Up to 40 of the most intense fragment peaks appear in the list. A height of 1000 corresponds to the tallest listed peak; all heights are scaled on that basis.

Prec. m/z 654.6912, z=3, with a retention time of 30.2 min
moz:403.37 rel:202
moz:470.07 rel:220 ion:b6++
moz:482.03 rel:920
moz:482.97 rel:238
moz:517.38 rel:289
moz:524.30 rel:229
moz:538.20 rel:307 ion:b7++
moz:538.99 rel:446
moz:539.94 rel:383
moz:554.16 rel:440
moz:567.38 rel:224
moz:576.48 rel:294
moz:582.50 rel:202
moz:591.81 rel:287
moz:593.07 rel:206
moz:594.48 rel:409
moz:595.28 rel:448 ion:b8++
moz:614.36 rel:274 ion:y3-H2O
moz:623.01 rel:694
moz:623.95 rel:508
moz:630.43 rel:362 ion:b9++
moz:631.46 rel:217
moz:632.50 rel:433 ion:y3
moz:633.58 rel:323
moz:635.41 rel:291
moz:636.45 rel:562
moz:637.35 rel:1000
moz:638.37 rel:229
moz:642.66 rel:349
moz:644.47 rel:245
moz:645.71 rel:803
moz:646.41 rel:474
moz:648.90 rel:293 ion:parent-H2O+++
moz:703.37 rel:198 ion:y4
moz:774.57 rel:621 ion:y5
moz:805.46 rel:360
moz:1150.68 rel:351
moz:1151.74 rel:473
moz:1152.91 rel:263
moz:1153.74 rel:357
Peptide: [TMT6plex]-DHAEQQHIAAQQK[TMT6plex] 0.98
Modified residues: a TMT 6/10/11-plex tag on the N-terminus and a TMT 6/10/11-plex tag on K13
Monoisotopic mass: 1961.0485 Da
Backbone bonds with an ion: 5 of 12
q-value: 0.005
Protein match: SOSS complex subunit C (INIP, Q9NRY2)
Residues: 57-69
Protein's organism: Homo sapiens
Neutral mass: 1961.052 Da
Order taken from the database: D1-Q6, Q11-K13

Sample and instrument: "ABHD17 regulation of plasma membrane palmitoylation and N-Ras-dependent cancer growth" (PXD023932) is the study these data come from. Organism: Homo sapiens. Sample conditions: strain: OCI-AML3; material: cells. Digestion protease: trypsin. Fragmented by CID. The fragment scans are low resolution (about ±0.5 m/z).